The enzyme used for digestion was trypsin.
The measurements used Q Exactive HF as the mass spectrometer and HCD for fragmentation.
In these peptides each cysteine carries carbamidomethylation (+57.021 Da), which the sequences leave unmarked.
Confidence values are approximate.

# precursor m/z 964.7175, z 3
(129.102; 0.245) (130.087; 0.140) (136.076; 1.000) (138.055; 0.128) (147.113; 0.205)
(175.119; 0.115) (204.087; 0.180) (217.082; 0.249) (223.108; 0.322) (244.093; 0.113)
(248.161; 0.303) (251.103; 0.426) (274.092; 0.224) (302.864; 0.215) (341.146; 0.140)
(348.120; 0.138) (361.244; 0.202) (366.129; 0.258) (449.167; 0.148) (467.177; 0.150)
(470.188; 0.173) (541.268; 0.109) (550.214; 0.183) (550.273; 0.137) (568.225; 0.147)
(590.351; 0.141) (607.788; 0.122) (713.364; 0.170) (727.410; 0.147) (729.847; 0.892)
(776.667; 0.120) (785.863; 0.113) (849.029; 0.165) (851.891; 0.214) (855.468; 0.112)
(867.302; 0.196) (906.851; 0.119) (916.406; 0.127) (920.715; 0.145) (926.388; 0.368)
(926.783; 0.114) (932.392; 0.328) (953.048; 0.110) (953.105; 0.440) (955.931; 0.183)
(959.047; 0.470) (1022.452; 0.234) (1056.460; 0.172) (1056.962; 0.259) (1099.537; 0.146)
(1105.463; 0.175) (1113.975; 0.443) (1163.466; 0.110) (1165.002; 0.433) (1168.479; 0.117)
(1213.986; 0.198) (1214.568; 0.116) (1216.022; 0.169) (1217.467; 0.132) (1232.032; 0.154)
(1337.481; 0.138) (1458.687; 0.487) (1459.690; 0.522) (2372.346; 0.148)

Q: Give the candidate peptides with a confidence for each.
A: YSDTTDS(ph)DPENEPFDEDQHTQITK
Estimated probability: 99%
Not ruled out: none in contention

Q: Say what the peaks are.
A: y1-H2O+ at 129.102 | y1-NH3+ at 130.087 | imm. Y at 136.076 | y1+ at 147.113 | int DT at 217.082 | a2+ at 223.108 | int EN at 244.093 | y2+ at 248.161 | b2+ at 251.103 | int PEN at 341.146 | b3-H2O+ at 348.120 | y3+ at 361.244 | b3+ at 366.129 | b4-H2O+ at 449.167 | b4+ at 467.177 | int PENE at 470.188 | y9-H2O++ at 541.268 | b5-H2O+ at 550.214 | y9++ at 550.273 | b5+ at 568.225 | y5+ at 590.351 | y10++ at 607.788 | y6+ at 727.410 | y12++ at 729.847 | y7+ at 855.468 | b8-H3PO4+ at 867.302 | y16-NH3++ at 955.931 | parent-NH3+++ at 959.047 | y18-H3PO4++ at 1056.460 | y18-H3PO4++ M+1 at 1056.962 | y9+ at 1099.537 | y19-H3PO4++ at 1113.975 | y10+ at 1214.568 | b21-H3PO4++ at 1217.467 | y12+ at 1458.687 | y12+ M+1 at 1459.690

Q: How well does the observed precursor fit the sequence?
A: m/z calculated: 964.7171. Resulting error: +0.4 ppm.

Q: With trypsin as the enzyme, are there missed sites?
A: None.

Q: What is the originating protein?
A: Phosphatidylinositol 3,4,5-trisphosphate 3-phosphatase and dual-specificity protein phosphatase PTEN (PTEN, P60484), residues 379 to 402.